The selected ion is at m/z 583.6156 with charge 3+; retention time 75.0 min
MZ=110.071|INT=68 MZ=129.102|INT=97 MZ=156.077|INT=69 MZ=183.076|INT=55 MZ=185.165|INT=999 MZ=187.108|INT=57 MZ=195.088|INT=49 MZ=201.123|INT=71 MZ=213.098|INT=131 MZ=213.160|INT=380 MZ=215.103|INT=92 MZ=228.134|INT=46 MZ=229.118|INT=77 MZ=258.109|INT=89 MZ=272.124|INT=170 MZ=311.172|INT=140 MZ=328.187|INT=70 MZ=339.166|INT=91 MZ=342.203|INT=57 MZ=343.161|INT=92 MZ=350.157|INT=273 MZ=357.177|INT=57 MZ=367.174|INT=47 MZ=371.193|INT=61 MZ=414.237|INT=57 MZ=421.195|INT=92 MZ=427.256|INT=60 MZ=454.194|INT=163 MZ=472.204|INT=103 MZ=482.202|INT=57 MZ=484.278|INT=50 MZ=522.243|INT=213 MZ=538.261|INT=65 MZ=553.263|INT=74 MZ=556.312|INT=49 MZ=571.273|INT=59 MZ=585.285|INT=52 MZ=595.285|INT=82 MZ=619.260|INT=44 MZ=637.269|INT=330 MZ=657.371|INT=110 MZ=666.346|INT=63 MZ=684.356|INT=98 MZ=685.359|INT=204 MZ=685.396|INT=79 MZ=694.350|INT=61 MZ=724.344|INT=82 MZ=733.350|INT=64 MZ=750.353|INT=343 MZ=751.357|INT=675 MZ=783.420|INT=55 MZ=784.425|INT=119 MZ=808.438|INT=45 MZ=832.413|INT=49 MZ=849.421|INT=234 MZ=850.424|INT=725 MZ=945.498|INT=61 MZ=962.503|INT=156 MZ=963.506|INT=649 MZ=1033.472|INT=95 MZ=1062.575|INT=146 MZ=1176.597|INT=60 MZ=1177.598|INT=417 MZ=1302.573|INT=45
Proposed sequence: VIGIGEM[Oxidation]GLDYHWDK
Posterior probability: 0.60
Interpreted peaks: 110.071: H immonium; 129.102: y1-18; 185.165: a2; 213.160: b2; 585.285: y4; 1033.472: y8; 1302.573: y11-64

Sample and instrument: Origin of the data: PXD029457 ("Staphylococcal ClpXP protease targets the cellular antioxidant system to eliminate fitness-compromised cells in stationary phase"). The sample material stems from Staphylococcus aureus. The enzyme used for digestion was trypsin. The mass spectrometer was Orbitrap Fusion Lumos.